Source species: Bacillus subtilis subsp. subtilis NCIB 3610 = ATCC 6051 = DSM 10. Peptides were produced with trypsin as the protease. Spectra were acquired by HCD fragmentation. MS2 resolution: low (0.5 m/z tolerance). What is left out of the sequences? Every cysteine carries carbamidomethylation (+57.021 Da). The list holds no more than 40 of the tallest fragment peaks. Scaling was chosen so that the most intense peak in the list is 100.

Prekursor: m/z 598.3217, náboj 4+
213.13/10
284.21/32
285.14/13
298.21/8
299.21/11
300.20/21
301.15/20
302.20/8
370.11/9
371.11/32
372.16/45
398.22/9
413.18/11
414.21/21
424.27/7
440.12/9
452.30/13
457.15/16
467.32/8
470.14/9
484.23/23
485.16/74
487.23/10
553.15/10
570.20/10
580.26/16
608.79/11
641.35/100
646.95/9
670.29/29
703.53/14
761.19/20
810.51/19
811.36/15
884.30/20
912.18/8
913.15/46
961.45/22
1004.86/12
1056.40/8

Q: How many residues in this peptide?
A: It has 22 residues.

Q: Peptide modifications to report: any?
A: No, none.

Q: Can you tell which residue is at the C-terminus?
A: Lysine, i.e. K.

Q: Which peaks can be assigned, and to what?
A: 487.23 is y5, 1056.40 is y9, 646.95 is y11^2 +HV, 703.53 is y12^2 +L, 761.19 is y13^2 +D, 884.30 is y15^2 +FV, 608.79 is y16^3 +G, 961.45 is y17^2 +P, 641.35 is y17^3, 1004.86 is y18^2 +S, 670.29 is y18^3, 284.21 is b3 +GLL, 372.16 is y4-H2O, 452.30 is b5-H2O, 470.14 is b5 or y5-NH3

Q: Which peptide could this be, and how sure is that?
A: GLLVSPGFVDLHVHFREPGGEK
Confidence in the match: 0.99

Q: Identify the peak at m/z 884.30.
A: That's y15^2 at m/z 884.30, in other words the last 15 residues (FVDLHVHFREPGGEK), charge 2+.

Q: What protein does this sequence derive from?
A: Dihydroorotase (pyrC, P25995), residues 48 to 69.

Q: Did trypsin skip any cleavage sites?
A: Cleavage did not occur after R16; the total is 1.